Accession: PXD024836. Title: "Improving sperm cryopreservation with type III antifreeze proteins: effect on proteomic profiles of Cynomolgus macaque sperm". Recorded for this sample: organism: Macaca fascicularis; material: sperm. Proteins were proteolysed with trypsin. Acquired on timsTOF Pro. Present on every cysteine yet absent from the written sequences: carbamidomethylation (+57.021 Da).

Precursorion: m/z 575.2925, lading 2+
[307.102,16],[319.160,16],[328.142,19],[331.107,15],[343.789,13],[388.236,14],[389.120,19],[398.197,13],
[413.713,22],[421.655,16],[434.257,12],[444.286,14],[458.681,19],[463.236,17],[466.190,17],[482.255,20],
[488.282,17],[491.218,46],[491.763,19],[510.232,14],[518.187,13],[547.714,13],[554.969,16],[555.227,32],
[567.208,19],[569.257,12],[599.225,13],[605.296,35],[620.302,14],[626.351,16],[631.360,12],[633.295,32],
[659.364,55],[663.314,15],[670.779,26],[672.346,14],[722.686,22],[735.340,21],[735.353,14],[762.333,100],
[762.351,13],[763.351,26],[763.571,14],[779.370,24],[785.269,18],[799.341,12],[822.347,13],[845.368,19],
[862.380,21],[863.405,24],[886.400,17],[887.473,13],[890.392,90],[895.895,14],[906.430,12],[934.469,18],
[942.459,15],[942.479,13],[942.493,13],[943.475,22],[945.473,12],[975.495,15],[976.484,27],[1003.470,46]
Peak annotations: -
Proposed peptide: not identified